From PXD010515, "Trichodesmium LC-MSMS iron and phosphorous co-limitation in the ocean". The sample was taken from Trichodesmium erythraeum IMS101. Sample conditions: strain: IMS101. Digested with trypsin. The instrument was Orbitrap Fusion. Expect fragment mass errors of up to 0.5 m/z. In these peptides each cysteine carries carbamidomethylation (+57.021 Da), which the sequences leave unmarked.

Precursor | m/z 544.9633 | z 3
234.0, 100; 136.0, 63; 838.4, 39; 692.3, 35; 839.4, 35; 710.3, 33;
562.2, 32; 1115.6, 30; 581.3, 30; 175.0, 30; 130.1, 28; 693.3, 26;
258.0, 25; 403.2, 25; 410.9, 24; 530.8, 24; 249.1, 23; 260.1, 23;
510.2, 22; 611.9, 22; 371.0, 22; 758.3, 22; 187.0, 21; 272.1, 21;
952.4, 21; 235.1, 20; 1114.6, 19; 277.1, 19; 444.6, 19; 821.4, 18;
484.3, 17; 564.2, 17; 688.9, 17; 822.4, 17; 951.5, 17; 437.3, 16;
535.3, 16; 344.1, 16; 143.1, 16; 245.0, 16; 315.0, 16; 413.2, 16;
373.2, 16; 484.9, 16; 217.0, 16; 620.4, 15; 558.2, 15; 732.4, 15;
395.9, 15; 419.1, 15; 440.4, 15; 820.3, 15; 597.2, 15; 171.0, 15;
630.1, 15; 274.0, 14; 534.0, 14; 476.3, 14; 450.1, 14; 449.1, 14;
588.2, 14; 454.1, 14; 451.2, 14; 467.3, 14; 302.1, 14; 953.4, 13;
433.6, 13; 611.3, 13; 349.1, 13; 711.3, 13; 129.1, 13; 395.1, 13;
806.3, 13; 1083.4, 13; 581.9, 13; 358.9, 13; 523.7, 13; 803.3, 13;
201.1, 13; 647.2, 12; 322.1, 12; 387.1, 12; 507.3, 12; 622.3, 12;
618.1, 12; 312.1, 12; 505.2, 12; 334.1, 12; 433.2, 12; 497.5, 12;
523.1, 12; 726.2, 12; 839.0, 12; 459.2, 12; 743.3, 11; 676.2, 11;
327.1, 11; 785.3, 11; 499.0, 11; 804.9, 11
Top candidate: NFSGLYLQEAHLLK [secure]
PTMs: none
Elemental formula: C76H117N19O21
Calculated monoisotopic mass: 1631.8671 Da
Precursor error: +0.6 ppm
Matched intensity: 26%
Cleavages seen: 9 of 13
From protein: Pentapeptide repeat (Tery_3775, Q10Y52)
Taxon: Trichodesmium erythraeum
Residues whose order the peaks leave open: N1-S3, G4-L5, L13-K14
Labelled peaks:
ion	m/z
y2	260.1
y3	373.2
y4	510.2
y5	581.3
y6	710.3
y7	838.4
y8	951.5
y8^2	476.3
y9	1114.6
b3	349.1
b10^2	562.2
y6-H2O	692.3
b2-NH3	245.0
a2	234.0
imm. Y	136.0
y6 iso1	711.3